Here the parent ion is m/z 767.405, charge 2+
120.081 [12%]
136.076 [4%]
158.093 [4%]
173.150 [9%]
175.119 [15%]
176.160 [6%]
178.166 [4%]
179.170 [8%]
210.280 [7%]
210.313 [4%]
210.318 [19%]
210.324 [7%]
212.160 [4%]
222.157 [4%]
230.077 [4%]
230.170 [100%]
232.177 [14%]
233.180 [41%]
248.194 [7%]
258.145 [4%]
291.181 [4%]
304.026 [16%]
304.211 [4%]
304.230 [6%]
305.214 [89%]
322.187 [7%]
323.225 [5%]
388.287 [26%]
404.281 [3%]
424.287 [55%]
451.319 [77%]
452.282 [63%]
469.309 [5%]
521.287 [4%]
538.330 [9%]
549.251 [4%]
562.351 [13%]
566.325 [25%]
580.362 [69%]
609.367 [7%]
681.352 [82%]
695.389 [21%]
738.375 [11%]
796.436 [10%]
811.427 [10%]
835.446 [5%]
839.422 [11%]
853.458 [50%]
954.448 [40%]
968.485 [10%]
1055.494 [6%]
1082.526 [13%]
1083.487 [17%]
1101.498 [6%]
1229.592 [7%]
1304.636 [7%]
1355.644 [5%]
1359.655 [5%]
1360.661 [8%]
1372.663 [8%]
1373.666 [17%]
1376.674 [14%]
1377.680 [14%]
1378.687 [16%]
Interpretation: [TMTpro]-FNDGTDEK[TMTpro] - 99%
PTMs: a TMTpro tag on the N-terminus and a TMTpro tag on K8 | Calculated mass: 1532.7968 Da | Observed mass: 1532.795 Da
Interpreted peaks: tag ion at 305.21, b3 at 681.35, y1 at 451.32, y2 at 580.36, b1 at 452.28, a1 at 424.29, y5 at 853.46, b6 at 954.45, b2 at 566.33, y3 at 695.39, b7 at 1083.49, y2-18 at 562.35, y7 at 1082.53, immonium F at 120.08, b4 at 738.38, b5 at 839.42, a5 at 811.43, y4 at 796.44, y6 at 968.49, a2 at 538.33, a7 at 1055.49, y5-18 at 835.45, internal ND at 230.08

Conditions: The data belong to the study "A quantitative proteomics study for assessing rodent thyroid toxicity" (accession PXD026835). Organism of origin: Rattus norvegicus. Conditions of this sample: strain: Wistar (RjHan:WI), male; material: liver; fraction: 2. Enzymatic digestion was performed using trypsin. The spectra come from Q Exactive HF, and fragmentation was by HCD.